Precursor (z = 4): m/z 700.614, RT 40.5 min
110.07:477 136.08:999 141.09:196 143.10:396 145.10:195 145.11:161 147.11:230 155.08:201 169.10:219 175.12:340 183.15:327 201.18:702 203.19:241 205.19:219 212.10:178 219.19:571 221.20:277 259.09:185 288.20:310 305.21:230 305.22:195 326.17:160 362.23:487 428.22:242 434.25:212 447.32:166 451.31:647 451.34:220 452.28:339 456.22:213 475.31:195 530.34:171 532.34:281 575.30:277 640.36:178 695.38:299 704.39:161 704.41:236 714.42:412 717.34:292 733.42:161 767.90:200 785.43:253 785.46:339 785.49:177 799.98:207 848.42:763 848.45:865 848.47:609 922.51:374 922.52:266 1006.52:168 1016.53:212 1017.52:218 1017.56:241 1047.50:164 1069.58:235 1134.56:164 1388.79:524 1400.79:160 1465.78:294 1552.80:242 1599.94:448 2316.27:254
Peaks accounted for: 175.12 [y1] | 288.20 [y2] | 530.34 [y4] | 704.39 [y6] | 1047.50 [y9] | 452.28 [b1] | 714.42 [b3] | 785.46 [b4] | 922.51 [b5] | 1069.58 [b6] | 640.36 [b8++] | 1465.78 [b10] | 1552.80 [b11] | 767.90 [b11-H2O++] | 326.17 [internal PIN[Deamidated]] | 110.07 [imm H] | 136.08 [imm Y]
Likeliest peptide: [iTRAQ8plex]-FVYAHFPIN[Deamidated]ASISNNN[Deamidated]SSIEIR (weak, 50%); else [iTRAQ8plex]-FVYAHFPIN[Deamidated]ASISNN[Deamidated]NSSIEIR (very weak, 20%); else [iTRAQ8plex]-FVYAHFPIN[Deamidated]ASISN[Deamidated]NNSSIEIR (very weak, 20%); else [iTRAQ8plex]-FVYAHFPIN[Deamidated]ASISNNNSSIEIR picked at isotope +1 (very weak, 5%)

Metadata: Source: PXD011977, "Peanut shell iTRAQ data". The origin of the sample is Arachis hypogaea. Proteolytic enzyme: trypsin. Recorded on TripleTOF 5600.